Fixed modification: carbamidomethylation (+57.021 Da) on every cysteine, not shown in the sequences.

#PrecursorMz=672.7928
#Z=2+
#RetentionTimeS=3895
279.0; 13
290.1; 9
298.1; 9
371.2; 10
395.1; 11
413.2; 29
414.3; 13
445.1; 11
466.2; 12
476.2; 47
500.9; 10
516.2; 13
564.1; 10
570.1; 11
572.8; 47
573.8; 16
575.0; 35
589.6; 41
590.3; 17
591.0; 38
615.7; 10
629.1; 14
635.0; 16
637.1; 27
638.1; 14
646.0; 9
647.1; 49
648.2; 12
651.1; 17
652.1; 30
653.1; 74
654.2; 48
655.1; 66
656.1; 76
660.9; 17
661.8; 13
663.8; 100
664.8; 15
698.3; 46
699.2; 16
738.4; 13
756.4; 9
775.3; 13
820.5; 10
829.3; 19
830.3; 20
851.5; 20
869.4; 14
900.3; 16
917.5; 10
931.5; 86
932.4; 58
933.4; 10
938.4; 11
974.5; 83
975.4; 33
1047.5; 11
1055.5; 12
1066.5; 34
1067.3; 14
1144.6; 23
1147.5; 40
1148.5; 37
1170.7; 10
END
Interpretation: DSEIAMGAYQPY
Certainty: 98%
Not ruled out: none
Mods: none; Backbone bonds with an ion: 6 of 11; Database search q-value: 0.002; Neutral mass: 1343.571 Da; Termini: one end was not made by the enzyme
Ion assignments: 279.0 y2, 570.1 y4, 698.3 y6, 829.3 y7, 900.3 y8, 445.1 b4, 516.2 b5, 647.1 b6, 775.3 b8, 938.4 b9, 1066.5 b10, 629.1 b6-H2O, 663.8 prec-H2O++, 648.2 b6 isotope, 699.2 y6 isotope, 1067.3 b10 isotope

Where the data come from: Proteins were proteolysed with trypsin. Fragmentation was done with CID. Fragments were measured at unit resolution, so match them within 0.5 m/z.